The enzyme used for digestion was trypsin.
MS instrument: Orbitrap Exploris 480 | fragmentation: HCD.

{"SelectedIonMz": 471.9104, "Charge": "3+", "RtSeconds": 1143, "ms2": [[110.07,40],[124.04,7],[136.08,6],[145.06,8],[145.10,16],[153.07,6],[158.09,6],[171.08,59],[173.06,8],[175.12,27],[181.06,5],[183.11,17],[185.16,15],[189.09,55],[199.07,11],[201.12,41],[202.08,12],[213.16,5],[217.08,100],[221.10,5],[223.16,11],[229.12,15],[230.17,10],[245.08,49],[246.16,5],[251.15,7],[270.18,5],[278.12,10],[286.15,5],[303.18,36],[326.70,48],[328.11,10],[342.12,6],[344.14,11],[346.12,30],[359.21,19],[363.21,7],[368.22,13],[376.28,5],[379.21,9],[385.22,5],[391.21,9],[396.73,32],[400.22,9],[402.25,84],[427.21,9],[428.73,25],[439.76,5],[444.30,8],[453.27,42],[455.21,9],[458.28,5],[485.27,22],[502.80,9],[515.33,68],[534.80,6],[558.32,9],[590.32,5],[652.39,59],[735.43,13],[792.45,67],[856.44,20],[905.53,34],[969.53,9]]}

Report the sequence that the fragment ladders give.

From precursor m/z 471.9104 and charge 3+, the neutral mass comes to 1412.709 Da.

Starting from water plus a proton (19.018), the y series reads from the C-terminus:
y1 175.12: +156.10 = R
y2 246.16: +71.04 = A
y3 303.18: +57.02 = G
y4 402.25: +99.07 = V
y5 515.33: +113.08 = L/I
y6 652.39: +137.06 = H
y8 856.44: +204.05 = maybe G + M(+15.99); order not shown
y9 969.53: +113.09 = L/I
MH+ minus the last y ion: 444.19 = residues not identified by this step

b series, reading in from the N-terminus, initial value a proton (1.007):
b2 217.08: +216.07 = maybe D + T, or E + S; order not shown
b3 346.12: +129.04 = E

The complement of y 969.53 lies 99.07 from b 346.12: V

What the steps support is [216.07 Da]EVL[204.05 Da]HLVGAR; they leave the rest open. L is written for L/I.

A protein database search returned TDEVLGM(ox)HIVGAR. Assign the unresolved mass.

216.07: TD, 216.075 by calculation
204.05: GM(ox), 204.057 by calculation
The whole peptide comes to 1412.708 Da, against 1412.709 measured.

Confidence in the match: 99%
Peak assignments:
  110.07 immonium H
  158.09 y1-NH3
  175.12 y1
  185.16 internal-VL-CO
  189.09 a2
  199.07 b2-H2O
  201.12 internal-EV-CO
  213.16 internal-VL
  217.08 b2
  223.16 internal-HI-CO
  229.12 internal-EV
  245.08 internal-DE
  246.16 y2
  251.15 internal-HI
  270.18 internal-VLG
  286.15 y3-NH3
  303.18 y3
  326.70 y6^2
  328.11 b3-H2O
  342.12 internal-GM(ox)H
  344.14 internal-DEV
  346.12 b3
  368.22 y7-CH4SO^2
  385.22 y4-NH3
  396.73 y8-CH4SO^2
  400.22 y7^2
  402.25 y4
  428.73 y8^2
  453.27 y9-CH4SO^2
  455.21 internal-LGM(ox)H
  485.27 y9^2
  502.80 y10-CH4SO^2
  515.33 y5
  534.80 y10^2
  590.32 y11-H2O^2
  652.39 y6
  735.43 y7-CH4SO
  792.45 y8-CH4SO
  856.44 y8
  905.53 y9-CH4SO
  969.53 y9